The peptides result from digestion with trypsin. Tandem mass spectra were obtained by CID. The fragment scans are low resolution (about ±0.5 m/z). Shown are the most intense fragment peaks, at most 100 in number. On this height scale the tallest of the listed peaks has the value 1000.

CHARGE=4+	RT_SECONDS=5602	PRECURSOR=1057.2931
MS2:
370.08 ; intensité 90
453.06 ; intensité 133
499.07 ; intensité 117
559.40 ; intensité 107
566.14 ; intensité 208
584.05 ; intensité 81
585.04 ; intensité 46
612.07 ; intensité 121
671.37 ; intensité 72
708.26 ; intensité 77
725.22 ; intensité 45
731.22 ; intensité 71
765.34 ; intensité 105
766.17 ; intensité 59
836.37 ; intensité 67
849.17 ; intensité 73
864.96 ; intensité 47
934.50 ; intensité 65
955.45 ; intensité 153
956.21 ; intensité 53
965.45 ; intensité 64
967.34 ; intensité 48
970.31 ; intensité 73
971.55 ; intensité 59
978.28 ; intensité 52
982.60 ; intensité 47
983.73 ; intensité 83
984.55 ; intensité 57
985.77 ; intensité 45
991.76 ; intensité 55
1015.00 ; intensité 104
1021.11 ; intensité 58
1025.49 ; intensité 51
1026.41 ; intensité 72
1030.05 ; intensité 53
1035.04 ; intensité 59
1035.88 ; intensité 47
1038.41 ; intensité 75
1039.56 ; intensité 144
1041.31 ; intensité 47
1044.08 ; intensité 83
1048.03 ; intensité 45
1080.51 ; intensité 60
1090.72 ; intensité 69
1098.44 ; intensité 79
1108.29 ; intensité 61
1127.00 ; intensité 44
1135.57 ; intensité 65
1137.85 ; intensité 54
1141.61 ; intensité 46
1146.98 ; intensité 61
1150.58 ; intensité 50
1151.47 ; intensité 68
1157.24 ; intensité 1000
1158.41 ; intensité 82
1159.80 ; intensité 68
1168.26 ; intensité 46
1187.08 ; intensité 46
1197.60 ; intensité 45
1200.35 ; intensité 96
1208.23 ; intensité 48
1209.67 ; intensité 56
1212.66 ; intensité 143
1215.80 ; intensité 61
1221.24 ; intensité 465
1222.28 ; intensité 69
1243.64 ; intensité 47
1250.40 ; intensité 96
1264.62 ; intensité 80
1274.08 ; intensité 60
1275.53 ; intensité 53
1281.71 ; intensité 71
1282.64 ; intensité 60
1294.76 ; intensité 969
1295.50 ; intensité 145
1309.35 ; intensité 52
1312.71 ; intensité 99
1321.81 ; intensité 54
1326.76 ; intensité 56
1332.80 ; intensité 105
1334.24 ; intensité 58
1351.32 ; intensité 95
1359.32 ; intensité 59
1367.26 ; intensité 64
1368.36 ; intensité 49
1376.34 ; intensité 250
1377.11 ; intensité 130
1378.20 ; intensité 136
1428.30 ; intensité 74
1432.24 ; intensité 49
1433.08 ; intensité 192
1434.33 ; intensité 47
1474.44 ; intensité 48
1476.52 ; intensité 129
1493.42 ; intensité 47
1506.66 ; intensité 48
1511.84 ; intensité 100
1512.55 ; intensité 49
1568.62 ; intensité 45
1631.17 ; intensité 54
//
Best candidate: KYSVWIGGSILASLSTFQQMWITKQEYDEAGPSIVHR 0.98
Modifications: none
Calculated monoisotopic mass: 4225.1307 Da
Backbone bonds with an ion: 12 of 36
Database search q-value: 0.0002
Residues whose order the peaks leave open: K1-Y2, S3-V4, W5-L11, T16-M20, W21-E26, Y27-D28, G31-R37
Peak assignments: {"765.34": "y(7)", "766.17": "y(7) iso1", "836.37": "y(8)", "955.45": "y(24)+++", "965.45": "y(9)", "1015.00": "y(17)++", "1243.64": "y(11)", "1250.40": "y(33)+++", "1312.71": "y(35)+++", "1332.80": "y(22)++", "1376.34": "y(23)++", "1433.08": "y(24)++", "1476.52": "y(25)++", "1511.84": "y(26)++"}